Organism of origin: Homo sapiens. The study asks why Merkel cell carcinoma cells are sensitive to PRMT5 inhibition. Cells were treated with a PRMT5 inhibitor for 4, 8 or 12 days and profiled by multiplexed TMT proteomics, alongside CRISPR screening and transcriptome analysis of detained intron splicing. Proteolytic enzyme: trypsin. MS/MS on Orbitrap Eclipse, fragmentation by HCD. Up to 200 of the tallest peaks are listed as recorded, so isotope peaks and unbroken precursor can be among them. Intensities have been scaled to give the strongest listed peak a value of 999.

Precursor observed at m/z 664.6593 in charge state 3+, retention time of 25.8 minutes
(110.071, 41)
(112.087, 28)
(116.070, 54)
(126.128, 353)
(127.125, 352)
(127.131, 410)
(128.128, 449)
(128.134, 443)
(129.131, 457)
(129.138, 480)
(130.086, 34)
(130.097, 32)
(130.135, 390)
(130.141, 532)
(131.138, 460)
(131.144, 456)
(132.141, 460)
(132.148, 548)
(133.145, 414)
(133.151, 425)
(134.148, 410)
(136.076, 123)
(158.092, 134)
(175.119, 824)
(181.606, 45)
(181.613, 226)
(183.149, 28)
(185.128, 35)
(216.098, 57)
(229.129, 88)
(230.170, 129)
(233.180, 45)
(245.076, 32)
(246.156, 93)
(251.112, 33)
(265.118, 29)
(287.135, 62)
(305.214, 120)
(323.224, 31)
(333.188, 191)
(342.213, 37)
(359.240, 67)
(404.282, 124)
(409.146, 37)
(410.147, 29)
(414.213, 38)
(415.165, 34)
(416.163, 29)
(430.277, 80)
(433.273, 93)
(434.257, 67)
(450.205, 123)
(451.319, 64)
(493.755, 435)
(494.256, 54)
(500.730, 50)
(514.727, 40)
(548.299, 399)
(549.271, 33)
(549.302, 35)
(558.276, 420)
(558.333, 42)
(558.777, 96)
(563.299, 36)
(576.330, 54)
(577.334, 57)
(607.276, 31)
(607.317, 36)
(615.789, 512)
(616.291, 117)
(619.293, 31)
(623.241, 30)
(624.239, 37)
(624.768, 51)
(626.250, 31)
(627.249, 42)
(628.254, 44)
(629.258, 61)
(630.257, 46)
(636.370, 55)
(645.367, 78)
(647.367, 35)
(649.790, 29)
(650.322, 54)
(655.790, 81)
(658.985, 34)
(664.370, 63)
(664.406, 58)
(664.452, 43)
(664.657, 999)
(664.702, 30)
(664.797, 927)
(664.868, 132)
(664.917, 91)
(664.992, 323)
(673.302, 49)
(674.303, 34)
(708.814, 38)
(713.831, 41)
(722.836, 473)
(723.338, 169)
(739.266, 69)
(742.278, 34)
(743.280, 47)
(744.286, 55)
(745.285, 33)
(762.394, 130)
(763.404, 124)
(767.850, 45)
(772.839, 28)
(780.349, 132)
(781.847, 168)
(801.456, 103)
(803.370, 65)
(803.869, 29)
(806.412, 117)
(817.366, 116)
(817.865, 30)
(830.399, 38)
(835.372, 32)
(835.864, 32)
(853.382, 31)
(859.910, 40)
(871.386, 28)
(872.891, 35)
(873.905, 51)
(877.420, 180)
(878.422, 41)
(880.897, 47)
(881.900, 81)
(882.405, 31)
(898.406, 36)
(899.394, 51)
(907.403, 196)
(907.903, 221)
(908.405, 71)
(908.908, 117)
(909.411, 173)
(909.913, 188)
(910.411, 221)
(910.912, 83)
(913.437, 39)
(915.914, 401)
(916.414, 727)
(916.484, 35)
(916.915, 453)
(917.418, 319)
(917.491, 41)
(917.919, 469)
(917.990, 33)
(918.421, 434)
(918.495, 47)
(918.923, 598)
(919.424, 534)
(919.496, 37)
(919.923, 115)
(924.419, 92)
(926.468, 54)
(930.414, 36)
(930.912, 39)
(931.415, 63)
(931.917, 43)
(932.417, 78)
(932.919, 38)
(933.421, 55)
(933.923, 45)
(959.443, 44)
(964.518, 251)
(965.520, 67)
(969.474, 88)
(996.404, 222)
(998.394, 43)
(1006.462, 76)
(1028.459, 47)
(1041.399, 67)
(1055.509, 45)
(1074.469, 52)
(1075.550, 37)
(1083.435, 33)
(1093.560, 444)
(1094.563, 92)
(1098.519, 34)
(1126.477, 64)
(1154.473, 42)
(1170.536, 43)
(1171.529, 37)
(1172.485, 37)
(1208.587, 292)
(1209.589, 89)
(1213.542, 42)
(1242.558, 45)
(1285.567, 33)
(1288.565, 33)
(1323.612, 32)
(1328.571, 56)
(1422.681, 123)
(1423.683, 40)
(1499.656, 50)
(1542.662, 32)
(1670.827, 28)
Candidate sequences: not identified